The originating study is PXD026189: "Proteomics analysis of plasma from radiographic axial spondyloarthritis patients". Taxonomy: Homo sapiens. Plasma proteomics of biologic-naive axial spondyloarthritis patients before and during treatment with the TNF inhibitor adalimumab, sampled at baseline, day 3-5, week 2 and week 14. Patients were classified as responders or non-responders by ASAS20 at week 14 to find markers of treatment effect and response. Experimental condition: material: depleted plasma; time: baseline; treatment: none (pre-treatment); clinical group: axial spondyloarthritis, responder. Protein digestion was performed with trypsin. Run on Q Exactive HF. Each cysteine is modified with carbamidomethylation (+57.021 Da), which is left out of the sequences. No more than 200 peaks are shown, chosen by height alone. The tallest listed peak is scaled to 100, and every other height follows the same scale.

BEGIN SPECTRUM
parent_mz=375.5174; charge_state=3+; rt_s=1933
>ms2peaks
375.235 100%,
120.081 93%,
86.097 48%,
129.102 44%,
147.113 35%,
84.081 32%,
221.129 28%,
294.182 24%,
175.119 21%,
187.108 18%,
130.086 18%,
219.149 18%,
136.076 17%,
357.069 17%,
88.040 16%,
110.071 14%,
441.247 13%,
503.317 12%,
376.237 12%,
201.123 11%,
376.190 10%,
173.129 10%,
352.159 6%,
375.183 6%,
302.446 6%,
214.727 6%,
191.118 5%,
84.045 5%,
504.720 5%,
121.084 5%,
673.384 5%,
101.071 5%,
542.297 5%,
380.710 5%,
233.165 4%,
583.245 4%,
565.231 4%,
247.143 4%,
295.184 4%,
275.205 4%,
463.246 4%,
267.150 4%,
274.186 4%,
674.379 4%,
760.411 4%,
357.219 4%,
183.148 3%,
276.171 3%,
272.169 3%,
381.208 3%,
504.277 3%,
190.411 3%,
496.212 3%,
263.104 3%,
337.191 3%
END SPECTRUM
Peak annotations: K-NH3 immonium = 84.081; a1 = 88.040; H immonium = 110.071; F immonium = 120.081; F immonium 13C = 121.084; y1-H2O = 129.102; y1-NH3 = 130.086; y1 = 147.113; a2 = 187.108; y3++ = 221.129; y2-H2O = 276.171; y2 = 294.182; y2 13C = 295.184; b3 = 352.159; y3 = 441.247; b5 = 496.212; y4 = 542.297; b6-H2O = 565.231; b6 = 583.245
Interpretation: N(deam)VHSGSTFFK
Chance of being right: 98%
Calculated mass: 1123.5298 Da
Precursor mass error: +0.5 ppm
Intensity explained: 49%
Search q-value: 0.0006
Protein's organism: Homo sapiens
Neutral mass: 1123.530 Da
Residues the ladder does not order: N1-H3, S4-G5